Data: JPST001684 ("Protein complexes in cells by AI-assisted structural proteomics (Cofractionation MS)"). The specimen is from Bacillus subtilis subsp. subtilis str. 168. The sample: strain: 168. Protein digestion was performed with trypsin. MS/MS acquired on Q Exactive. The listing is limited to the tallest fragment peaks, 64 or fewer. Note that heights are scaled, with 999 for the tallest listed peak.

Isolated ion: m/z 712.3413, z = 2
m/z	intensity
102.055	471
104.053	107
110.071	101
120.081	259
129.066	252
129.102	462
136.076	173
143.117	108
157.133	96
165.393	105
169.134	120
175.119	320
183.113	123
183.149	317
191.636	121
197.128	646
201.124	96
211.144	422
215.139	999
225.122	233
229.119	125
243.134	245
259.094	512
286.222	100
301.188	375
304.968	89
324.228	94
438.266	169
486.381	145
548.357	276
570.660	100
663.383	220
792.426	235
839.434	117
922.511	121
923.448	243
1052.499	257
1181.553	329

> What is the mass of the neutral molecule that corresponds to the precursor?
With 1.00728 as the proton mass, (m/z − 1.00728) × 2 = 1422.668 Da.

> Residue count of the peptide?
Residue count: 11.

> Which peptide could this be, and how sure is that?
EIEEMEDLFLR
Confidence: 99%

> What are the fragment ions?
- a2, 215.139
- internal EE, 259.094
- a1, 102.055
- y9, 1181.553
- y1, 175.119
- y4, 548.357
- F immonium, 120.081
- b2, 243.134
- y6, 792.426
- b2-18, 225.122
- y5, 663.383
- internal DL, 229.119
- M immonium, 104.053
- internal DL-28, 201.124